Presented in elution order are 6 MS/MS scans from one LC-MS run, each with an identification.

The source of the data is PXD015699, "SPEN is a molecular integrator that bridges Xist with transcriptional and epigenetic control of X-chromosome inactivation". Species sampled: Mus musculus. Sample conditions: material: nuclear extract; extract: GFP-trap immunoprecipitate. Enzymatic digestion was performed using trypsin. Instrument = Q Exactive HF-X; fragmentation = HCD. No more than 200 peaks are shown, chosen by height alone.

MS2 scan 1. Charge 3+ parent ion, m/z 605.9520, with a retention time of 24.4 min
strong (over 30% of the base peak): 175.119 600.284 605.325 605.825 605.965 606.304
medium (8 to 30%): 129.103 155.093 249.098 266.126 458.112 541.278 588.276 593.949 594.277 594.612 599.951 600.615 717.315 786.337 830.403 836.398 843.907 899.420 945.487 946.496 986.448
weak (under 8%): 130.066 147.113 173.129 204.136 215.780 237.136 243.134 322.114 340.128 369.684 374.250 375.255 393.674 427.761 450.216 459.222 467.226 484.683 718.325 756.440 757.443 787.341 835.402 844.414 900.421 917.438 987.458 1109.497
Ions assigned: 147.113 = y_1; 786.337 = y_7; 393.674 = y_7++; 899.420 = y_8; 450.216 = y_8++; 986.448 = y_9; 266.126 = b_6++; 588.276 = b_7; 717.315 = b_8; 830.403 = b_9; 917.438 = b_10; 459.222 = b_10++; 129.103 = y_1-H2O; 541.278 = y_10-H2O++; 599.951 = parent-H2O+++; 600.284 = parent-NH3+++; 243.134 = internal EL; 600.615 = parent-NH3+++ M+1; 787.341 = y_7 M+1; 900.421 = y_8 M+1; 987.458 = y_9 M+1
Possible peptides:
  KGNGSSGELSLDDSNAHK, 90%

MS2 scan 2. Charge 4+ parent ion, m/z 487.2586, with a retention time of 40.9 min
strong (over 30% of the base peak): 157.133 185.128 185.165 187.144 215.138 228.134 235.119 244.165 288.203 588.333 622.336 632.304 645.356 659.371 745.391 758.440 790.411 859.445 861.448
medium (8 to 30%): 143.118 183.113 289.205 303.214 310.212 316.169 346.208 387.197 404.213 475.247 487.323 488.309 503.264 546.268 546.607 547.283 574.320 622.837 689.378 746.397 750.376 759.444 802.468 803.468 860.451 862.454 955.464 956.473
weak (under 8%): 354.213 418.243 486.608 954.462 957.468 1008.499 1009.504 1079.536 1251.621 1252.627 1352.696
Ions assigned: 303.214 = y_2; 418.243 = y_3; 547.283 = y_4; 1008.499 = y_8; 1079.536 = y_9; 1251.621 = y_11; 1352.696 = y_12; 750.376 = y_13++; 546.268 = y_14+++; 310.212 = b_3; 215.138 = b_4-H2O++; 185.165 = a_2; 546.607 = y_14+++ M+1; 1009.504 = y_8 M+1; 1252.627 = y_11 M+1
Possible peptides:
  VIPHFTATADAFKEDRK, 90%

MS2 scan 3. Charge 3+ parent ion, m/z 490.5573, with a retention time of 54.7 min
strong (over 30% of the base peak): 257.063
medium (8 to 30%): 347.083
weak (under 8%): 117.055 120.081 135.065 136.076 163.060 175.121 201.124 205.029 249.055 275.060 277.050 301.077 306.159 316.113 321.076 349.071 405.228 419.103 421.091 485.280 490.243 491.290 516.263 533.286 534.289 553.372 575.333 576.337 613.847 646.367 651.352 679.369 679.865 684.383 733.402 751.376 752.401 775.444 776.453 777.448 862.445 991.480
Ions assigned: 175.121 = y_1; 306.159 = y_2; 405.228 = y_3; 533.286 = y_4; 646.367 = y_5; 733.402 = y_6; 862.445 = y_7; 991.480 = y_8; 316.113 = b_3; 516.263 = y_4-NH3; 136.076 = imm. Y; 534.289 = y_4 M+1
Possible peptides:
  AEDYEESLQVMR, 90%

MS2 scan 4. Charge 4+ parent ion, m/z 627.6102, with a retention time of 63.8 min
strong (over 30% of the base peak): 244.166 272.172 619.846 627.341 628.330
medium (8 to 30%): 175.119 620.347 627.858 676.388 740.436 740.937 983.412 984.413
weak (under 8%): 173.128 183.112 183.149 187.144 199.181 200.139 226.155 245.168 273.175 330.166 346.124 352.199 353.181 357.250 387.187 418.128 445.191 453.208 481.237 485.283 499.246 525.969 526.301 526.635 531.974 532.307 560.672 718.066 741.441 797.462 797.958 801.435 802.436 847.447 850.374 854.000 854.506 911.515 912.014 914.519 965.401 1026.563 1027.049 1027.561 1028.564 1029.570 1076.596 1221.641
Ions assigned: 244.166 = y_2; 357.250 = y_3; 801.435 = y_7; 914.519 = y_8; 1028.564 = y_9; 619.846 = b_11++; 676.388 = b_12++; 740.436 = b_13++; 797.462 = b_14++; 531.974 = b_14+++; 854.000 = b_15++; 911.515 = b_16++; 1026.563 = b_18++; 226.155 = y_2-H2O; 330.166 = internal IDT; 346.124 = internal DTE; 445.191 = internal DTEV; 245.168 = y_2 M+1; 532.307 = b_14+++ M+1; 620.347 = b_11++ M+1; 740.937 = b_13++ M+1; 741.441 = b_13++ M+2; 797.958 = b_14++ M+1; 802.436 = y_7 M+1; 854.506 = b_15++ M+1; 912.014 = b_16++ M+1; 1029.570 = y_9 M+1
Possible peptides:
  (+42.01)-ALLRRPTVSSDLKNIDTEVIPK, 90%

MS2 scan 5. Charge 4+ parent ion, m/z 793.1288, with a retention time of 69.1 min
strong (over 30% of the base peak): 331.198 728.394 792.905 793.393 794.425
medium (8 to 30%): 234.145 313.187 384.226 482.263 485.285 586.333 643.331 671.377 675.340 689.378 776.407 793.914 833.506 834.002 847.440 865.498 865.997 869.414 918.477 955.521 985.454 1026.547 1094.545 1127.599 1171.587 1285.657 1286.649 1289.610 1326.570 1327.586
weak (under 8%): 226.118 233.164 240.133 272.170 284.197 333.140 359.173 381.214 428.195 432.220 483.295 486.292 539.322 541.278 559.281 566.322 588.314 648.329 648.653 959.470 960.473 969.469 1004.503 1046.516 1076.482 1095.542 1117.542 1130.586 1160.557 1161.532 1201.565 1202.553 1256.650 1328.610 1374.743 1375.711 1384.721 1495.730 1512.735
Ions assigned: 432.220 = y_6; 588.314 = y_8; 675.340 = y_9; 1046.516 = y_13; 1117.542 = y_14; 559.281 = y_14++; 1285.657 = y_16; 643.331 = y_16++; 1076.482 = b_9; 1326.570 = b_11; 1171.587 = y_15-NH3; 1512.735 = y_31-NH3++; 1286.649 = y_16 M+1
Possible peptides:
  QNREQESGFSYPNFSIPAANGLSSGVGGGGGK, 90%

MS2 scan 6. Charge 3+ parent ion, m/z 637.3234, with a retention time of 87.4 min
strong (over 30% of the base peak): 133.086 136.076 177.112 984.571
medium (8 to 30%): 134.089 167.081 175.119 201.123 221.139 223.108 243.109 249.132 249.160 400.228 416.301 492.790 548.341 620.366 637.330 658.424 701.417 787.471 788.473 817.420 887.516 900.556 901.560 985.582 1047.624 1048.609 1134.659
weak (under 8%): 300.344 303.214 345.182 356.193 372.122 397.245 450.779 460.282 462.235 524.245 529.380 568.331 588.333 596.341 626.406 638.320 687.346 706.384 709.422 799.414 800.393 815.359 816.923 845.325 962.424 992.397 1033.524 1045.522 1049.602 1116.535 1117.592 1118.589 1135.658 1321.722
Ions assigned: 175.119 = y_1; 303.214 = y_2; 416.301 = y_3; 529.380 = y_4; 658.424 = y_5; 787.471 = y_6; 900.556 = y_7; 450.779 = y_7++; 1047.624 = y_8; 1134.659 = y_9; 816.923 = y_13-H2O++; 817.420 = y_13-NH3++; 372.122 = b_3-NH3; 845.325 = b_7-H2O; 992.397 = b_8-H2O; 788.473 = y_6 M+1; 901.560 = y_7 M+1; 1135.658 = y_9 M+1
Possible peptides:
  QMESNWSFIEELLKR, 99%